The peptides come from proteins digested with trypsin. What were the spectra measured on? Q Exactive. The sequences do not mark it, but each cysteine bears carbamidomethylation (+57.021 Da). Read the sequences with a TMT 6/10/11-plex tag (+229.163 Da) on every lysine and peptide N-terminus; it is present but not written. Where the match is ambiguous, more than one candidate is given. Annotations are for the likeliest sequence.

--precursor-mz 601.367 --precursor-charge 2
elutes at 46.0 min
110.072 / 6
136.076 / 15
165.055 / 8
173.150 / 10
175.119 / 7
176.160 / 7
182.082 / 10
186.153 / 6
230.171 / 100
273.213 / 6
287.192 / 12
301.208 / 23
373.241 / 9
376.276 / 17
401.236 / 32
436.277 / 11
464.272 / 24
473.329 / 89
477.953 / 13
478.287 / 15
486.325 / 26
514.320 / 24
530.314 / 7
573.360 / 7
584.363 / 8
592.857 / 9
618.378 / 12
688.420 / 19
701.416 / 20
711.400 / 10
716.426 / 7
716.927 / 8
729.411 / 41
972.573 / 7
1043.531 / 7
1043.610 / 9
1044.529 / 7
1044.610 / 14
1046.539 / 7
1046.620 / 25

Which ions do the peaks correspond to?
230.171 → whole tag
287.192 → b1
373.241 → a2
376.276 → y1
401.236 → b2
473.329 → y2
486.325 → a3
514.320 → b3
584.363 → y3-NH3
592.857 → precursor-NH3^2
688.420 → y4
701.416 → a5
711.400 → b5-H2O
729.411 → b5

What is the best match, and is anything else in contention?
GNISQPK
Est. probability: 95%

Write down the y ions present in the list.
y1, y2 and y4.